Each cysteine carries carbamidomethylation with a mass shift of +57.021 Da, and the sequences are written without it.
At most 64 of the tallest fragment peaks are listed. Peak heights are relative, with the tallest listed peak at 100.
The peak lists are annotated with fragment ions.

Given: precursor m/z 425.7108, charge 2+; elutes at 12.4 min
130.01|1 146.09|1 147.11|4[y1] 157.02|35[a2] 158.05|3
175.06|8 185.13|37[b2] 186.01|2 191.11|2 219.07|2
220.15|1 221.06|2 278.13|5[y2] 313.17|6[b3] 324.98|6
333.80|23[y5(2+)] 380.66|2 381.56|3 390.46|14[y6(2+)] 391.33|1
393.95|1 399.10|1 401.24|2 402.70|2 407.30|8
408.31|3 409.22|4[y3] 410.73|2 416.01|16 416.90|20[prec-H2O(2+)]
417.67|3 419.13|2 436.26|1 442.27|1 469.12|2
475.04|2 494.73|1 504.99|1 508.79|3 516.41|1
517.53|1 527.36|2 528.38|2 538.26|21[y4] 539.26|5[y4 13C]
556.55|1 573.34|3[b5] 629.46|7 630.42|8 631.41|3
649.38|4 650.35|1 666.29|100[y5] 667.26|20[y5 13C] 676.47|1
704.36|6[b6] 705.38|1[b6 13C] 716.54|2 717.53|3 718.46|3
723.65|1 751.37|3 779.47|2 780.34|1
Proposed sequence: ALQEMMK (confidence 0.99)
Formula: C35H63N9O11S2
Monoisotopic mass: 849.4088 Da
Precursor error: -2.1 ppm
Share of listed intensity explained: 69%
Cleavages seen: 6 of 6
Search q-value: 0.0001

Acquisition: The sample is from Trypanosoma brucei brucei TREU927. Conditions of this sample: strain: TREU927; material: affinity-purified mitoribosomal small subunit assembly intermediate. Cleavage enzyme: trypsin. The instrument in this experiment was LTQ Orbitrap Elite. Fragment m/z values are accurate only to about 0.5.